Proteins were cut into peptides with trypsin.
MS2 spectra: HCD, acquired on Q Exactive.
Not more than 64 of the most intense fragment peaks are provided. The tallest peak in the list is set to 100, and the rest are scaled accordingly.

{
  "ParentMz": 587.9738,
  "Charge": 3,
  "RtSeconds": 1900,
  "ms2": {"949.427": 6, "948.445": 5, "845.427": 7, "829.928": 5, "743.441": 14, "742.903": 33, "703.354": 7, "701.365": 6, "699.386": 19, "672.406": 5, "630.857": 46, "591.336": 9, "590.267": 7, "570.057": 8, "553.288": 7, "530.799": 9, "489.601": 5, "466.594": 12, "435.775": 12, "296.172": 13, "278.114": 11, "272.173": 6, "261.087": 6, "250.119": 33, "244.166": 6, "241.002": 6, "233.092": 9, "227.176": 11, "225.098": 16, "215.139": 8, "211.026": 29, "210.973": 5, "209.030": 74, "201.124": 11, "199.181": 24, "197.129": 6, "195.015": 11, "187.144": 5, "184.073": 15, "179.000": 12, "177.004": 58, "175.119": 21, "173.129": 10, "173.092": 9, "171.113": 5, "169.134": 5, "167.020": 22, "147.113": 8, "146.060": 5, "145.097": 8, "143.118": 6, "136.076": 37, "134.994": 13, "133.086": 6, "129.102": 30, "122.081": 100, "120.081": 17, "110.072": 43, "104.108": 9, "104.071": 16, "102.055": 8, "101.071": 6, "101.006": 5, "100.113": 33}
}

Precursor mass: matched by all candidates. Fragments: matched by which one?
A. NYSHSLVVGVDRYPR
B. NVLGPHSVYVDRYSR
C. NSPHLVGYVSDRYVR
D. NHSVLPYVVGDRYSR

Final answer: A, NYSHSLVVGVDRYPR.

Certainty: very high, 99%
Ion assignments:
- y1, 175.119
- y2, 272.173
- y4, 591.336
- y4^2, 296.172
- y9^2, 530.799
- y11^2, 630.857
- y12^2, 699.386
- y12^3, 466.594
- y13^2, 742.903
- b2, 278.114
- y7-17, 845.427
- b2-17, 261.087
- a2, 250.119
- immonium H, 110.072
- immonium Y, 136.076